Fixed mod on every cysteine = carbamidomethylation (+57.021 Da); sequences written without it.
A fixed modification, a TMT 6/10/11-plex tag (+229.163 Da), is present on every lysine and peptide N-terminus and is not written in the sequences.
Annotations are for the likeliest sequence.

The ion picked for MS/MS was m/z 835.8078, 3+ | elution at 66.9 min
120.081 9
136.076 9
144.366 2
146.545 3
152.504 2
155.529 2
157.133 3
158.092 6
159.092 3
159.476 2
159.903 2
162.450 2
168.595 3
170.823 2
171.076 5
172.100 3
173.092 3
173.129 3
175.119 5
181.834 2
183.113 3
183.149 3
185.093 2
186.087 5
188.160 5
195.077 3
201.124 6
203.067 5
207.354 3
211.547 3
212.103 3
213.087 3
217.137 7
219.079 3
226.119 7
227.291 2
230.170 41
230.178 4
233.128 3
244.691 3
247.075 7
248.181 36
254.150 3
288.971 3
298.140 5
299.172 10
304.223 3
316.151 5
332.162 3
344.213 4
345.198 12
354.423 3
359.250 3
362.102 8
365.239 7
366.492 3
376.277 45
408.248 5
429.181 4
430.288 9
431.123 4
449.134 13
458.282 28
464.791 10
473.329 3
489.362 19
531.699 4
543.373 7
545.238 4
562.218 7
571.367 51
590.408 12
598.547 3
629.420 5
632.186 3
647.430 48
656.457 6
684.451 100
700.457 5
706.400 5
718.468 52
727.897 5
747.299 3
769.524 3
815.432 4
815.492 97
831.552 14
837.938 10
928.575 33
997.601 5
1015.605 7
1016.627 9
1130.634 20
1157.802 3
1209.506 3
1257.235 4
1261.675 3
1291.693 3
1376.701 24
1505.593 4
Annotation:
376.277 y1 +K
489.362 y2 +L
590.408 y3 +T
647.430 y4 +G
718.468 y5 +A
831.552 y6 +I
1016.627 y8 +NA
345.198 b1 +D
458.282 b2 +I
571.367 b3 +L
684.451 b4 +L
815.492 b5 +M
928.575 b6 +L
1015.605 b7 +S
1130.634 b8 +D
1261.675 b9 +M
1376.701 b10 +D
359.250 y1-NH3
629.420 y4-H2O
700.457 y5-H2O
997.601 b7-H2O
430.288 a2
543.373 a3
656.457 a4
158.092 internal NA-CO
173.129 internal LS-CO
183.113 internal LS-H2O
186.087 internal NA
201.124 internal LS
203.067 internal SD
219.079 internal DM-CO
247.075 internal DM
298.140 internal LSD-H2O
299.172 internal INA
316.151 internal LSD
332.162 internal MLS
362.102 internal DMD
449.134 internal SDMD
230.170 tag ion
Possible peptides:
1. DILLMLSDMDINAIAGTLK (prob. 0.99)
Mods: only the fixed ones
Chemical formula: C105[13C]8H195N23[15N]2O33S2
Precursor mass error: +0.6 ppm
Matched intensity: 73%
Cleavages seen: 17 of 18
Protein match: Active breakpoint cluster region-related protein (Abr, A0A0G2JTR4)
Residues: 704-722
Order not fixed by the main ion series: N12-A13

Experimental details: The biological material was derived from Rattus norvegicus. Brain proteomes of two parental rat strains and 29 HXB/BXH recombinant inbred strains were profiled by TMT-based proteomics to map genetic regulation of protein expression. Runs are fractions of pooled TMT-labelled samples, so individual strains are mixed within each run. The sample: material: whole brain. The digestion used trypsin. Spectra were acquired by HCD fragmentation; the instrument was Orbitrap Fusion.